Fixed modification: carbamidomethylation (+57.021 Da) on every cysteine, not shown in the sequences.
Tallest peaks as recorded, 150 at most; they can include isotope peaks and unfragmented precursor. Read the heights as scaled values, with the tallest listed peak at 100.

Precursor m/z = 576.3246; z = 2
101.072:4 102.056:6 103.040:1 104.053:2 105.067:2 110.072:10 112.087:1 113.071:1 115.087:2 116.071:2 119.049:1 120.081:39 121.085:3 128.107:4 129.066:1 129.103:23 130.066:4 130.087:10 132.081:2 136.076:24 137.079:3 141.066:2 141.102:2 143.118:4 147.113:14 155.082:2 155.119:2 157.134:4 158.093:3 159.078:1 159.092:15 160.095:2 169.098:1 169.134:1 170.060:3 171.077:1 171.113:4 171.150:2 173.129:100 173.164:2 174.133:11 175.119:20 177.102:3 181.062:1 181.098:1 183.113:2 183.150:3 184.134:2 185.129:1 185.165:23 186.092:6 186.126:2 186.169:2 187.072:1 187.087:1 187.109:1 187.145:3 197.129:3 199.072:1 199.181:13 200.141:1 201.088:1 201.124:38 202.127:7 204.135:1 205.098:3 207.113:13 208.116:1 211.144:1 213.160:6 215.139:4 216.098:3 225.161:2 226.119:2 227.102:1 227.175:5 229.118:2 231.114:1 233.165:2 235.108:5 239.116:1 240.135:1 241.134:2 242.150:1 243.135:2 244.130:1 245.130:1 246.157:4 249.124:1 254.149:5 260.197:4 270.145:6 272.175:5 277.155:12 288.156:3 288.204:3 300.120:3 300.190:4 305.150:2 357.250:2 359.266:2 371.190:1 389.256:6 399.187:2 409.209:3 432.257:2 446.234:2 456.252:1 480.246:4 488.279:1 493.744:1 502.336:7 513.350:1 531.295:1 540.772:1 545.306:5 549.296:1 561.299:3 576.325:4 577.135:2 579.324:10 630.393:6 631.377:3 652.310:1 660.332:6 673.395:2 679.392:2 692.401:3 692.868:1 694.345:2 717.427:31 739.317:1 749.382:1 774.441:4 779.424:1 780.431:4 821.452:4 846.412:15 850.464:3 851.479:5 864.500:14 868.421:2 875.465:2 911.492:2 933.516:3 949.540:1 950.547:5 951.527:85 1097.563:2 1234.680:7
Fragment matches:
101.07 Q immonium
112.09 R-NH3 immonium
120.08 F immonium
121.09 F immonium M+1
158.09 y1-NH3
173.13 a2
174.13 a2 M+1
175.12 y1
183.11 b2-H2O
187.15 int(LT-CO)
197.13 int(LT-H2O)
201.12 b2
202.13 b2 M+1
207.11 int(SF-CO)
208.12 int(SF-CO) M+1
215.14 int(LT)
216.10 int(SQ)
235.11 int(SF)
242.15 int(QL)
270.15 b3-H2O
288.16 b3
288.20 y2
502.34 y4
576.33 parent^2
630.39 y5
717.43 y6
864.50 y7
933.52 y8-H2O
951.53 y8
First choice: SISFSQLTLR
Confidence: secure
Modifications: none
Chemical formula: C51H86N14O16
Calculated mass: 1150.6346 Da
Mass error: +0.0 ppm
Explained intensity: 50%
Cleavages seen: 7 of 9
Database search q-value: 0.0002
Taxon: Trypanosoma brucei
Order not shown by the fragments: S1-I2, L7-T8

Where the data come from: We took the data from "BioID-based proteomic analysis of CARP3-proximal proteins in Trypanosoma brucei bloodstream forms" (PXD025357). This one is from Trypanosoma brucei. Experimental condition: material: cells; time: bloodstream form. Proteins were subjected to digestion with trypsin. Analysis was carried out on Q Exactive. The software merged each recognised isotope cluster into one peak at charge 1.